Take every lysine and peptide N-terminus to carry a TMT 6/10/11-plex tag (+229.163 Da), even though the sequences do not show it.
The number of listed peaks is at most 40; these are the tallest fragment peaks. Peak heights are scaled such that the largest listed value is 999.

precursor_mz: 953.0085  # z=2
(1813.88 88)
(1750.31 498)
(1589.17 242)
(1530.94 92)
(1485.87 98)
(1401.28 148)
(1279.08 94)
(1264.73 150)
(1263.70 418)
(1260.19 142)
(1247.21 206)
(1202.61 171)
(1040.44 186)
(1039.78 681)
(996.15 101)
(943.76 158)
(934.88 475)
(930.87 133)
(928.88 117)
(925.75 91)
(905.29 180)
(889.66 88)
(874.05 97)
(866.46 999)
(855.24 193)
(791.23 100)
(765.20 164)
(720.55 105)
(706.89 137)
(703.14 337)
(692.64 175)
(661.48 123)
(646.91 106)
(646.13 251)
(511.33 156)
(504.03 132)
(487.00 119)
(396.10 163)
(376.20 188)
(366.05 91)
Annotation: y1 376.20; y7-H2O++ 511.33; b4 646.13; b5 703.14; b6 866.46; parent-H2O++ 943.76; y7 1039.78; y8 1202.61; b10 1263.70; b10 13C 1264.73
Suggested sequence: SLSEGYPTAQHEK - firm, 99%
PTMs: only the fixed ones
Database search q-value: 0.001
Protein match: Very long-chain specific acyl-CoA dehydrogenase, mitochondrial (Acadvl, P50544)
Protein positions: 589-601
Precursor neutral mass: 1904.002 Da
Order not shown by the fragments: S1-E4, P7-Q10, H11-E12

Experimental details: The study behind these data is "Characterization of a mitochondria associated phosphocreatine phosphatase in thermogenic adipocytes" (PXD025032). Species of origin: Mus musculus. The digestion used trypsin. How were the spectra acquired? On Orbitrap Fusion Lumos, using CID. Fragment tolerance: 0.5 m/z.